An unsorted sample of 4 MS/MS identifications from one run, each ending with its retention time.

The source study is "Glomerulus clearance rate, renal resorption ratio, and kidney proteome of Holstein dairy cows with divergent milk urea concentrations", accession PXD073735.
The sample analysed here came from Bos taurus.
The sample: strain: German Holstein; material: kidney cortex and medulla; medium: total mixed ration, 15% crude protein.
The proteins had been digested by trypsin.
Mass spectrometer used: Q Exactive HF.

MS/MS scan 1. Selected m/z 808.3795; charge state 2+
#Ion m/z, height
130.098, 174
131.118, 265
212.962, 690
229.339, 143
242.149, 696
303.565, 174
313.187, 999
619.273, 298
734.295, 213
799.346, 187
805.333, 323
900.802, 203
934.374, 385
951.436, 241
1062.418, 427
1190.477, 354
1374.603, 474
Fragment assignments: y5 at 619.273; y6 +D at 734.295; y7 +A at 805.333; y8 +Q(+0.98) at 934.374; y9 +Q at 1062.418; y10 +Q at 1190.477; y12 +AL at 1374.603; b2 +IQ at 242.149; b3 +A at 313.187
Sequences that fit:
1) IQALQQQ(+0.98)ADEAEDR (confidence 98%)
RT (min): 34.9

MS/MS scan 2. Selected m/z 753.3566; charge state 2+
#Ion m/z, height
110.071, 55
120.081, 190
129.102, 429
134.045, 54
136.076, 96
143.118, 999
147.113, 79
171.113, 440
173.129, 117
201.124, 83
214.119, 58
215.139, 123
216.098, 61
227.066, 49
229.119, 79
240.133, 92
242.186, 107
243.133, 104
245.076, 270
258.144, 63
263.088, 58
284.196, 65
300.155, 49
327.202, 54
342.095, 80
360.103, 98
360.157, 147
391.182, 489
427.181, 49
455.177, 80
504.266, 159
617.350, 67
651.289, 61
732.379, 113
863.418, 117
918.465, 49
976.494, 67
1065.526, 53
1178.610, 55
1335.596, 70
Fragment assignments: y1 +N(+0.98) at 134.045; y2 +E at 263.088; y3 +K at 391.182; y4 +L at 504.266; y5 +L at 617.350; y6 +D at 732.379; y7 +M at 863.418; y8 +L at 976.494; y11 +EDD at 1335.596; b2 +GI at 171.113; b3 +E at 300.155; y2-H2O at 245.076; a2 at 143.118; DL-CO internal at 201.124; IE-CO internal at 215.139; DL internal at 229.119; KE-H2O internal at 240.133; LK internal at 242.186; IE internal at 243.133; KE internal at 258.144; EDD-H2O internal at 342.095; EDD internal at 360.103; DLM internal at 360.157
Sequences that fit:
1) GIEDDLMDLLKEN(+0.98) (confidence 99%)
RT (min): 84.2

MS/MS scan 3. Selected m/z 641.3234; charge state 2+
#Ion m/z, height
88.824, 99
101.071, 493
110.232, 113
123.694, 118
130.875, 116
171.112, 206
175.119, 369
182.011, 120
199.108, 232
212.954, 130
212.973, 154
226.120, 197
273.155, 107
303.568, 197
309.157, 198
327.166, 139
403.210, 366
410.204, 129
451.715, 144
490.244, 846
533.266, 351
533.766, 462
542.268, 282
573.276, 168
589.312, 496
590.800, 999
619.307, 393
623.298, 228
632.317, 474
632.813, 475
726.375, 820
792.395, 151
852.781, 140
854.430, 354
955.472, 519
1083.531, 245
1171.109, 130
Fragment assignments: y1 +R at 175.119; y3 +PM at 403.210; y4 +S at 490.244; y5 +V at 589.312; y6 +H at 726.375; y7 +Q at 854.430; y8 +T at 955.472; y9 +Q at 1083.531; y9²⁺ at 542.268; y10²⁺ +P at 590.800; b2 +TP at 199.108; b3 +Q at 327.166; b7 at 792.395; y9-H2O²⁺ at 533.266; y9-NH3²⁺ at 533.766; b3-H2O at 309.157; b4-H2O at 410.204; a2 at 171.112; p-H2O²⁺ at 632.317; p-NH3²⁺ at 632.813; PQ internal at 226.120; Q immonium at 101.071
Sequences that fit:
1) TPQTQHVSPMR (confidence 99%)
RT (min): 17.5

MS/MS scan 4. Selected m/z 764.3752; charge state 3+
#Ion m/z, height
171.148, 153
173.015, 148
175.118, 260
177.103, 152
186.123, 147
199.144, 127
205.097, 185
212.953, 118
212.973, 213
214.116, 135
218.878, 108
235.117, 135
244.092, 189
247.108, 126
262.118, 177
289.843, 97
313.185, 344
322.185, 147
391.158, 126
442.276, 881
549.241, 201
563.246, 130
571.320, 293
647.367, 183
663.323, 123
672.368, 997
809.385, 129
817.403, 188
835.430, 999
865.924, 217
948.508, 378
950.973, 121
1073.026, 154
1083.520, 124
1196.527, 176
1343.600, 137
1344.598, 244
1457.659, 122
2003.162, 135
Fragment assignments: y1 +R at 175.118; y4 +PLG at 442.276; y5 +E at 571.320; y6 +T at 672.368; y7 +Y at 835.430; y8 +L at 948.508; y14²⁺ at 817.403; y15²⁺ +P at 865.924; y17²⁺ +VA at 950.973; b2 +FG at 205.097; b3 +G at 262.118; b4 +E at 391.158; b12 at 1196.527; b13 +F at 1343.600; a2 at 177.103; PH internal at 235.117; QD internal at 244.092; PHQDA internal at 549.241
Sequences that fit:
1) FGGEVAPHQDASFLYTEPLGR (confidence 99%)
RT (min): 62.2